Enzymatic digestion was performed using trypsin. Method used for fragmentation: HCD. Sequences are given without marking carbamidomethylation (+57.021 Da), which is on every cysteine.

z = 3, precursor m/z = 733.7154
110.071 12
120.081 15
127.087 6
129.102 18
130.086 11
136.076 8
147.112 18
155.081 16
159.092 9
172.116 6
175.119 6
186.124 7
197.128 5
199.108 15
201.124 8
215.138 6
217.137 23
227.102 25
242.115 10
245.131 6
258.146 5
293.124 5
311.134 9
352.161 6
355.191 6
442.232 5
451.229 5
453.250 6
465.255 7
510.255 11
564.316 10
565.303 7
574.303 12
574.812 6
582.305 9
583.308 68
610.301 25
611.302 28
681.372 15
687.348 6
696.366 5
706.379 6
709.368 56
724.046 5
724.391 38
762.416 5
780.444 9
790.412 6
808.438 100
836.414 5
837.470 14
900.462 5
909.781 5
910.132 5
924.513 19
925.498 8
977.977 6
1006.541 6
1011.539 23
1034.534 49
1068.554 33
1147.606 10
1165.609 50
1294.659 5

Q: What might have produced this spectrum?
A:
  MIIDHVVPEPGSSLLTSFEK 99%

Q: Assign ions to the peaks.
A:
147.112,y1
510.255,y4
611.302,y5
724.391,y6
837.470,y7
924.513,y8
1011.539,y9
1068.554,y10
1165.609,y11
583.308,y11++
1294.659,y12
696.366,y13++
245.131,b2
610.301,b5
709.368,b6
355.191,b6++
808.438,b7
453.250,b8++
1034.534,b9
129.102,y1-H2O
130.086,y1-NH3
258.146,y2-H2O
706.379,y6-H2O
1147.606,y11-H2O
574.303,y11-H2O++
687.348,y13-H2O++
217.137,a2
582.305,a5
681.372,a6
780.444,a7
1006.541,a9
127.087,int(PG-CO)
155.081,int(PG)
197.128,int(VP)
199.108,int(PE-CO)
201.124,int(SL)
215.138,int(LT)
227.102,int(PE)
242.115,int(PGS)
352.161,int(DHV)
442.232,int(PGSSL)
451.229,int(DHVV)
110.071,Imm-H
120.081,Imm-F